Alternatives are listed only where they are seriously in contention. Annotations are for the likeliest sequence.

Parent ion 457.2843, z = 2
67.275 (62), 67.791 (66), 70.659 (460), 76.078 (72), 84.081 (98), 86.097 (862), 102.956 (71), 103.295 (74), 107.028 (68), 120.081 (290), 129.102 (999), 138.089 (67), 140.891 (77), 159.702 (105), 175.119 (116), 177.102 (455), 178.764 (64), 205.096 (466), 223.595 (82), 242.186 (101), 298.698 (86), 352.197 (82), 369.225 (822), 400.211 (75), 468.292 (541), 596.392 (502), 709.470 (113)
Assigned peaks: [(86.10, "imm L/I"), (369.23, "y3"), (468.29, "y4"), (596.39, "y5"), (205.10, "b2"), (177.10, "a2"), (120.08, "imm F"), (175.12, "y1"), (709.47, "y6"), (242.19, "int. LK"), (84.08, "imm K-17"), (298.70, "y5^2"), (352.20, "y3-17")]
Best candidate: GFLKVPPR
ID confidence: firm
Error: -0.5 ppm
Organism: Homo sapiens
Peptide ends: one end was not made by the enzyme
Order taken from the database: G1-F2

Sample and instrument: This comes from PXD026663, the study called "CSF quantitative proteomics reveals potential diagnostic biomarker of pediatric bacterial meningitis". The sample was obtained from Homo sapiens. CSF 50 ul, RapigestSF denaturation, DTT reduction, IAM alkylation, overnight trypsin digestion, desalting; nanoLC (EASY-nLC 1000) Q Exactive Plus, 120 min gradient, DDA HCD. Sample conditions: material: cerebrospinal fluid. The peptides result from digestion with trypsin. Fragment m/z values are singly charged equivalents where a charge could be assigned, and as recorded otherwise.